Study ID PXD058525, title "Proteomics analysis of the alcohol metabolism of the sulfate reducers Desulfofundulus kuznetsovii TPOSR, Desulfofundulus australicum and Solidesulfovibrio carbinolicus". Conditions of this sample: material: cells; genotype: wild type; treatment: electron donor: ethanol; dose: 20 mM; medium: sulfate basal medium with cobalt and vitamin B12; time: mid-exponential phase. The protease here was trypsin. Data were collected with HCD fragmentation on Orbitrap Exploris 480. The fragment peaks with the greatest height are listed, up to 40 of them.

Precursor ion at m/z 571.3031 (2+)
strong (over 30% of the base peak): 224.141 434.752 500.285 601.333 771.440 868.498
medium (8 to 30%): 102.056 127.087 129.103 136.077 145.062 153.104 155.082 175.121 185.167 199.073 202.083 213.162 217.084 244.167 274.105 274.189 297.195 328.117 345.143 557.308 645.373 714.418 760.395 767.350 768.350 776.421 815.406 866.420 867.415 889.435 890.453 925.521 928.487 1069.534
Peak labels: y1 +R at 175.12; y2 +V at 274.19; y4 +PE at 500.29; y5 +T at 601.33; y6 +I at 714.42; y7 +G at 771.44; y8 +P at 868.50; y8²⁺ at 434.75; y9 +G at 925.52; b2 +DT at 217.08; b3 +G at 274.11; b2-H2O at 199.07; int. GP-CO at 127.09; int. GP at 155.08; immonium E at 102.06
Possible peptides: {"DTGPGITPEVR": "high"}
Molecular formula: C48H80N14O18
Theoretical neutral mass: 1140.5775 Da
Precursor mass error: +12.4 ppm
Backbone bonds with an ion: 8 of 10
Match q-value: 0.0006
Observed mass: 1140.592 Da